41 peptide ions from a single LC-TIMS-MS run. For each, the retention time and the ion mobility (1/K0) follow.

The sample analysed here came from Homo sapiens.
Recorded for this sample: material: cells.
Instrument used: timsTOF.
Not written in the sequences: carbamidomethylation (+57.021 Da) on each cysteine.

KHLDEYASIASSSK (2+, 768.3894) RT 16.8 min; 1/K0 = 1.031
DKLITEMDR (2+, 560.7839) RT 23.0 min; 1/K0 = 0.896
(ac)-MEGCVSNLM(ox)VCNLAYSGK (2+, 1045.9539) RT 67.7 min; 1/K0 = 1.237
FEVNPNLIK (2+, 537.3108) RT 48.2 min; 1/K0 = 0.884
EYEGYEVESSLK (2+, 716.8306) RT 35.0 min; 1/K0 = 0.997
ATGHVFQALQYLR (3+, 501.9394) RT 54.3 min; 1/K0 = 0.797
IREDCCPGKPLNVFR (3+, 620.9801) RT 30.1 min; 1/K0 = 0.869
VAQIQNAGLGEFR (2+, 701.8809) RT 43.2 min; 1/K0 = 1.003
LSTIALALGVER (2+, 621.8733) RT 64.4 min; 1/K0 = 0.938
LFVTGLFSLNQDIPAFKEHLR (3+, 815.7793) RT 80.8 min; 1/K0 = 1.043
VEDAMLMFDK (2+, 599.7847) RT 55.9 min; 1/K0 = 0.905
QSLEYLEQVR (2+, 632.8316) RT 42.3 min; 1/K0 = 0.953
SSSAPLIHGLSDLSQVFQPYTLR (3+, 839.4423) RT 83.8 min; 1/K0 = 0.995
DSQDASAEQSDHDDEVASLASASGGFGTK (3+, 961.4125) RT 44.8 min; 1/K0 = 1.199
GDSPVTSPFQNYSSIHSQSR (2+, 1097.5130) RT 39.6 min; 1/K0 = 1.222
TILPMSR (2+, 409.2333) RT 31.9 min; 1/K0 = 0.777
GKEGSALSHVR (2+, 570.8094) RT 7.4 min; 1/K0 = 0.935
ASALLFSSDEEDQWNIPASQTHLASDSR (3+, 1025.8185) RT 66.1 min; 1/K0 = 1.078
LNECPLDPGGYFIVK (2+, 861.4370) RT 70.0 min; 1/K0 = 1.114
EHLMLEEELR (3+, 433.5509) RT 39.6 min; 1/K0 = 0.763
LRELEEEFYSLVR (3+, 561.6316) RT 68.7 min; 1/K0 = 0.839
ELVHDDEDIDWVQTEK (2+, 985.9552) RT 44.9 min; 1/K0 = 1.172
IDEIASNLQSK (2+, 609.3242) RT 26.4 min; 1/K0 = 0.922
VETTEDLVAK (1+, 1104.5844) RT 22.0 min; 1/K0 = 1.207
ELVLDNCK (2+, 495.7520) RT 22.7 min; 1/K0 = 0.857
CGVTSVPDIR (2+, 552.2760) RT 32.5 min; 1/K0 = 0.879
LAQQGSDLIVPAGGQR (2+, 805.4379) RT 35.9 min; 1/K0 = 1.066
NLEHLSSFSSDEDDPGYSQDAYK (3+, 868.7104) RT 40.9 min; 1/K0 = 0.967
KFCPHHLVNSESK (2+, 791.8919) RT 7.8 min; 1/K0 = 1.038
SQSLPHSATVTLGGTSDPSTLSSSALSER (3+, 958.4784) RT 48.5 min; 1/K0 = 1.039
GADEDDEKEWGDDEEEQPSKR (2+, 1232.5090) RT 14.1 min; 1/K0 = 1.207
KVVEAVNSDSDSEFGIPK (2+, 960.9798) RT 37.5 min; 1/K0 = 1.189
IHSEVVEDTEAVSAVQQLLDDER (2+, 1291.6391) RT 76.9 min; 1/K0 = 1.331
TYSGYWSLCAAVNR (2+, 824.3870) RT 57.6 min; 1/K0 = 1.067
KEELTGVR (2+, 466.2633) RT 8.9 min; 1/K0 = 0.813
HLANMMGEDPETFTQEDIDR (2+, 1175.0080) RT 50.1 min; 1/K0 = 1.256
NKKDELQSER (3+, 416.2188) RT 6.6 min; 1/K0 = 0.767
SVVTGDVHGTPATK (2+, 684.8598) RT 12.3 min; 1/K0 = 0.994
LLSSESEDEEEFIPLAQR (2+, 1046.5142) RT 63.1 min; 1/K0 = 1.184
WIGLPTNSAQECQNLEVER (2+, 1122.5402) RT 58.3 min; 1/K0 = 1.224
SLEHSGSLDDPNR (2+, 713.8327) RT 11.2 min; 1/K0 = 0.984